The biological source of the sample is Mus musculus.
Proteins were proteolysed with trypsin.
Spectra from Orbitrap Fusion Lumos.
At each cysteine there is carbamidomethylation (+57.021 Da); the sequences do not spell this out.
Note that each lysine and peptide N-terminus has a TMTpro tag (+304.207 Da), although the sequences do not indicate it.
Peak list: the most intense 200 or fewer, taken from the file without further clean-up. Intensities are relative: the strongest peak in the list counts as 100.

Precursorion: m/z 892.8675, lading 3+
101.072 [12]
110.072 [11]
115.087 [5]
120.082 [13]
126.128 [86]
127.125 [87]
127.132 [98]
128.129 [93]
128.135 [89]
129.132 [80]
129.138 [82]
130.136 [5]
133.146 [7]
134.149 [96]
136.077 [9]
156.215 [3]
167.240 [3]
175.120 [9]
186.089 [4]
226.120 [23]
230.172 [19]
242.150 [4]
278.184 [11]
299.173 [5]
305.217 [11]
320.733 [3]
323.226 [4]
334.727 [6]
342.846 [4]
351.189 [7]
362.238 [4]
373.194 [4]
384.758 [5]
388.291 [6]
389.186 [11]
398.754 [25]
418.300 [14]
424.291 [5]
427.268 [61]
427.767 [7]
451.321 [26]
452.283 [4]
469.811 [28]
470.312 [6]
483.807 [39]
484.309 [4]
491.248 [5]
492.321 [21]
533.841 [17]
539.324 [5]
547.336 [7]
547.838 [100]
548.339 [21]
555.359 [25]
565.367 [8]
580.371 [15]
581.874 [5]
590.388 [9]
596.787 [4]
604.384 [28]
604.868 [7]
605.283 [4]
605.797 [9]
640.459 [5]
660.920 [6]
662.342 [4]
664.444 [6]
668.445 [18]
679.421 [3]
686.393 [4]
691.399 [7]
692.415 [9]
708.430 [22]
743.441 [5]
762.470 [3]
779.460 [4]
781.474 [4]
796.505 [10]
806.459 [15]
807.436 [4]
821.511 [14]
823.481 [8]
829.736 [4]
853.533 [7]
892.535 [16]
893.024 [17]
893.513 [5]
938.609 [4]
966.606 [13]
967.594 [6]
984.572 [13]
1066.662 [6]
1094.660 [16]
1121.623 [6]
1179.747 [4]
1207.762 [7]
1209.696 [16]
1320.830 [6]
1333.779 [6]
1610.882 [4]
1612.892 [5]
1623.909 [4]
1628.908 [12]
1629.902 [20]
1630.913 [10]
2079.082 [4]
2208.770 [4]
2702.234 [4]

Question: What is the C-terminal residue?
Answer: Lysine, symbol K.

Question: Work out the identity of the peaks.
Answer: b7^2 = 547.838; reporter = 127.132; reporter = 134.149; reporter = 128.129; reporter = 128.135; reporter = 127.125; reporter = 126.128; reporter = 129.138; reporter = 129.132; b5^2 = 427.268; b6^2 = 483.807; b8^2 = 604.384; y1 = 451.321; b2 = 555.359; b4^2 = 398.754; PQ internal = 226.120; y3 = 708.430; b7^2 13C = 548.339; b3 = 668.445; b7 = 1094.660; y7 = 1209.696; y2 = 580.371; y4 = 821.511; b1 = 418.300; b6 = 966.606; Imm-F = 120.082; y5 = 984.572; Imm-Q = 101.072; PQY internal = 389.186; Imm-H = 110.072; b2^2 = 278.184; intact tag = 305.217; b4 = 796.505; Imm-Y = 136.077; reporter = 133.146; y3-NH3 = 691.399; b5^2 13C = 427.767; b5 = 853.533; b8 = 1207.762; b9 = 1320.830; b9^2 = 660.920; y16-NH3^2 = 1121.623; b3^2 = 334.727; LQG internal = 299.173; b7-NH3^2 = 539.324; reporter = 130.136; a3 = 640.459; LQ internal = 242.150; b4-NH3 = 779.460; QG internal = 186.089; b6^2 13C = 484.309

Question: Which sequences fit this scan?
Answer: LHLQGLQIIFPQYLQEK
Confidence: 0.99

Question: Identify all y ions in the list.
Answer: y1, y2, y3, y4, y5 and y7.

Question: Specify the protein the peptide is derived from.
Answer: BMP/retinoic acid-inducible neural-specific protein 1 (Brinp1, Q920P3), residues 225 to 241.